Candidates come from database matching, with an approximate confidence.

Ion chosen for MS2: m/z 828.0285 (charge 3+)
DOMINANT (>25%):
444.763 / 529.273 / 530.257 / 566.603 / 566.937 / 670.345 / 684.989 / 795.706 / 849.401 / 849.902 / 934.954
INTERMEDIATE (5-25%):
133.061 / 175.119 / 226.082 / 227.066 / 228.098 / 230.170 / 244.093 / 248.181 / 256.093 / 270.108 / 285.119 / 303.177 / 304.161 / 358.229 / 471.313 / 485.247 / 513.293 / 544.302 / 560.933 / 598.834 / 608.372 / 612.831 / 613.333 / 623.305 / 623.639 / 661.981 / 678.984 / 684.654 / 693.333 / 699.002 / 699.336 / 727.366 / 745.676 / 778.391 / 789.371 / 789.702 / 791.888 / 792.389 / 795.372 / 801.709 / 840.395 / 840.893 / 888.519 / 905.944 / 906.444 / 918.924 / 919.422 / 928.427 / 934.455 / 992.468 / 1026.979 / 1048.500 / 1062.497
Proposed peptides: {"[TMT6plex]-QLHGHREHDNEDLGDS[Phospho]AEN": "almost certain, 99%"}
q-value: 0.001 | Cleavage: one end was not made by the enzyme | Order taken from the database: G4-E7, D15-E18
Annotated peaks:
mz,ion
133.061,y1
230.170,intact tag
244.093,y2-18
358.229,b1
471.313,b2
544.302,b7^2+
608.372,b3
612.831,b8^2+
613.333,b8^2+ isotope
670.345,b9^2+
727.366,b10^2+
791.888,b11^2+
792.389,b11^2+ isotope
795.372,prec-98^3+
840.395,b12-18^2+
840.893,b12-17^2+
849.401,b12^2+
849.902,b12^2+ isotope
905.944,b13^2+
906.444,b13^2+ isotope
934.455,b14^2+

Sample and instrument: The sample under study is from Mus musculus. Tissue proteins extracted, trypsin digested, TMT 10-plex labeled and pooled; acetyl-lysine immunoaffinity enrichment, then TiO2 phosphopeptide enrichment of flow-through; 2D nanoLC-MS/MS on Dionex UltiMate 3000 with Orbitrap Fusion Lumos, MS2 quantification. Sample details: strain: C57BL/6J; material: quadriceps muscle; extract: TiO2 phosphopeptide enrichment (acetyl-lysine flow-through); sex: male; mixed groups: young, aged, aged + Corylin, pooled reference. The sample was digested using trypsin. Mass spectrometer used: Orbitrap Fusion Lumos.